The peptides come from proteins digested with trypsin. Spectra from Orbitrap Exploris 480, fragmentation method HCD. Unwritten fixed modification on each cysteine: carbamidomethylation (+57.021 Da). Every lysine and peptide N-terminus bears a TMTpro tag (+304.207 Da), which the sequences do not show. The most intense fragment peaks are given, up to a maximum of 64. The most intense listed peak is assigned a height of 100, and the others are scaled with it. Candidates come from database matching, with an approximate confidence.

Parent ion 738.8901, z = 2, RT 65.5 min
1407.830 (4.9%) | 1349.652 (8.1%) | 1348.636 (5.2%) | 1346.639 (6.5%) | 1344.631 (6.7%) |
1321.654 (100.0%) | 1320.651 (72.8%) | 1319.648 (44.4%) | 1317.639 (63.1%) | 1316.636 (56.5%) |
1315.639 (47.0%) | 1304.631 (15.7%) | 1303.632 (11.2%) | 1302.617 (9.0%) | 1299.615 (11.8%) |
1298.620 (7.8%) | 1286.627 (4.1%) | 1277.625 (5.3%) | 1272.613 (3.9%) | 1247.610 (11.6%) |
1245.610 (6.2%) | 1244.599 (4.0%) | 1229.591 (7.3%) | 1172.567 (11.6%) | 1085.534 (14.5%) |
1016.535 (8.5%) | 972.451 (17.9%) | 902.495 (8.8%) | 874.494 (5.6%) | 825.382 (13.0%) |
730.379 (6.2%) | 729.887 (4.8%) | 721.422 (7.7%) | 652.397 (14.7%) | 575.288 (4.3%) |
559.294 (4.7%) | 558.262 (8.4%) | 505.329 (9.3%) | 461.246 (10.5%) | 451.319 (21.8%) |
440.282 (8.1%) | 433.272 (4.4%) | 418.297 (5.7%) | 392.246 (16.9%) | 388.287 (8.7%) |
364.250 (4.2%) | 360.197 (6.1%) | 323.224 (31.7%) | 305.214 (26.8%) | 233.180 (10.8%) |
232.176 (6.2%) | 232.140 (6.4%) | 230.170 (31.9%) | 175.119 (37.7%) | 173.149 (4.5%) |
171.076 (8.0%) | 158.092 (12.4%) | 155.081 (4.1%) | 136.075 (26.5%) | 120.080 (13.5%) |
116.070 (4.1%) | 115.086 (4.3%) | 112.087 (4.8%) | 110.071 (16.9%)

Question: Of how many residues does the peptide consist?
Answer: 10 amino acid residues.

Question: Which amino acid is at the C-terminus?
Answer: R, that is, arginine.

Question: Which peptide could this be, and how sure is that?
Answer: SLFSYNTQGR
Probability correct: 0.99
Not ruled out: -

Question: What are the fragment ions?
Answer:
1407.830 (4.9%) ? | 1349.652 (8.1%) ? | 1348.636 (5.2%) ? | 1346.639 (6.5%) ? | 1344.631 (6.7%) ? |
1321.654 (100.0%) ? | 1320.651 (72.8%) ? | 1319.648 (44.4%) ? | 1317.639 (63.1%) ? | 1316.636 (56.5%) ? |
1315.639 (47.0%) ? | 1304.631 (15.7%) ? | 1303.632 (11.2%) ? | 1302.617 (9.0%) ? | 1299.615 (11.8%) ? |
1298.620 (7.8%) ? | 1286.627 (4.1%) ? | 1277.625 (5.3%) ? | 1272.613 (3.9%) ? | 1247.610 (11.6%) ? |
1245.610 (6.2%) ? | 1244.599 (4.0%) ? | 1229.591 (7.3%) ? | 1172.567 (11.6%) ? | 1085.534 (14.5%) y9 |
1016.535 (8.5%) b6 | 972.451 (17.9%) y8 | 902.495 (8.8%) b5 | 874.494 (5.6%) a5 | 825.382 (13.0%) y7 |
730.379 (6.2%) prec-NH3 2+ | 729.887 (4.8%) prec-H2O 2+ | 721.422 (7.7%) b4-H2O | 652.397 (14.7%) b3 | 575.288 (4.3%) y5 |
559.294 (4.7%) ? | 558.262 (8.4%) y5-NH3 | 505.329 (9.3%) b2 | 461.246 (10.5%) y4 | 451.319 (21.8%) ? |
440.282 (8.1%) ? | 433.272 (4.4%) ? | 418.297 (5.7%) ? | 392.246 (16.9%) b1 | 388.287 (8.7%) ? |
364.250 (4.2%) a1 | 360.197 (6.1%) y3 | 323.224 (31.7%) ? | 305.214 (26.8%) whole tag | 233.180 (10.8%) ? |
232.176 (6.2%) ? | 232.140 (6.4%) y2 | 230.170 (31.9%) ? | 175.119 (37.7%) y1 | 173.149 (4.5%) ? |
171.076 (8.0%) ? | 158.092 (12.4%) y1-NH3 | 155.081 (4.1%) ? | 136.075 (26.5%) imm(Y) | 120.080 (13.5%) imm(F) |
116.070 (4.1%) ? | 115.086 (4.3%) ? | 112.087 (4.8%) imm(R-NH3) | 110.071 (16.9%) ?

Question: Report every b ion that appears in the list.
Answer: b1, b2, b3, b5 and b6.

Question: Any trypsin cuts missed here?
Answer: Zero.

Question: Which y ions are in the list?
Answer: y1, y2, y3, y4, y5, y7, y8 and y9.